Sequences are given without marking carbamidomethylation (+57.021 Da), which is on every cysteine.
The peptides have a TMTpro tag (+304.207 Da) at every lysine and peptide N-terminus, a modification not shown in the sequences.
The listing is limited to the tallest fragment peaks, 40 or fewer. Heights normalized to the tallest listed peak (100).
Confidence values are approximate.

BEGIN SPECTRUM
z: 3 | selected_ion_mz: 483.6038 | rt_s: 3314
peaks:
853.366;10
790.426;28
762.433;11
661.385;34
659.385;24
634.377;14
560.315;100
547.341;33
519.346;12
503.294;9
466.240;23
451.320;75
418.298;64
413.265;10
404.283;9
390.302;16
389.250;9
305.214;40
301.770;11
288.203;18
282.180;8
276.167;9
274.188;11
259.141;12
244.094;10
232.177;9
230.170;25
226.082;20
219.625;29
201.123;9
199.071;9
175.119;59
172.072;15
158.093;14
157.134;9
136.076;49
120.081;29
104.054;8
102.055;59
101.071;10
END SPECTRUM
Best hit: LENEVGNITR (99%)
PTMs: only the fixed ones | Elemental formula: C55[13C]7H106N16[15N]2O21 | Backbone bonds with an ion: 9 of 9 | Order taken from the database: none
Explained peaks:
102.055,immonium E
158.093,y1-NH3
172.072,internal GN
175.119,y1
226.082,internal EN-H2O
244.094,internal EN
259.141,y2-NH3
276.167,y2
305.214,whole tag
389.250,y3
390.302,a1
418.298,b1
503.294,y4
519.346,a2
547.341,b2
560.315,y5
659.385,y6
661.385,b3
762.433,a4
790.426,b4

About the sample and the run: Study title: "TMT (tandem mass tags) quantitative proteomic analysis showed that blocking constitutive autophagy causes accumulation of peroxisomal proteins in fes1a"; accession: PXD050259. Source species: Arabidopsis thaliana. Sample conditions: material: seedlings; medium: MS solid medium. Enzymatic digestion was performed using trypsin. Acquired on Q Exactive HF with HCD.